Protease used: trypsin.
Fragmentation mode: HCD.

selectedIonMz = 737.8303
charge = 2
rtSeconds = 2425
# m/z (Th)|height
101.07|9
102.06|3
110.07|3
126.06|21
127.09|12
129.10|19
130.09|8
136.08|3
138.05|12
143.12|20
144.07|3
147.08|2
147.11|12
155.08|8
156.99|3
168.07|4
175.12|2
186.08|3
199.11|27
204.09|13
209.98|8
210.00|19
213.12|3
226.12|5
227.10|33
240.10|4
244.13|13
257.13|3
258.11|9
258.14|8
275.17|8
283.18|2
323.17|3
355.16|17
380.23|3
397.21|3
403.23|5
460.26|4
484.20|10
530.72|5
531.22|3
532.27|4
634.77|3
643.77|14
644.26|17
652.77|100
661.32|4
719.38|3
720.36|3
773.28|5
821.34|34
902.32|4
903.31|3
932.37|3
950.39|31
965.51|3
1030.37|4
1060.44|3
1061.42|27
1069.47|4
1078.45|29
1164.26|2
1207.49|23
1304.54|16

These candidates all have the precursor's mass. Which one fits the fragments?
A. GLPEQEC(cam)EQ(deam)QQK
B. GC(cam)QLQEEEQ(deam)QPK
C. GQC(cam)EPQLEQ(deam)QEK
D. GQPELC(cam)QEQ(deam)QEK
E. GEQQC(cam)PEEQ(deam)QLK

Candidate A. Matched fragment ions of the b and y series: 12 for A, 1 for B, 1 for C, 2 for D and 1 for E.

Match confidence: strong
What each peak is: 101.07 [immonium Q], 102.06 [immonium E], 129.10 [y1-H2O], 130.09 [y1-NH3], 143.12 [a2], 147.11 [y1], 199.11 [internal PE-CO], 227.10 [internal PE], 240.10 [internal EQ-H2O], 257.13 [internal QQ], 258.11 [internal EQ], 258.14 [y2-NH3], 275.17 [y2], 355.16 [internal PEQ], 397.21 [b4], 403.23 [y3], 484.20 [internal PEQE], 530.72 [y8-H2O++], 531.22 [y8-NH3++], 532.27 [y4], 643.77 [y10-H2O++], 644.26 [y10-NH3++], 652.77 [y10++], 661.32 [y5], 773.28 [internal PEQEC(cam)E], 821.34 [y6], 932.37 [y7-H2O], 950.39 [y7], 1060.44 [y8-H2O], 1061.42 [y8-NH3], 1078.45 [y8], 1207.49 [y9], 1304.54 [y10]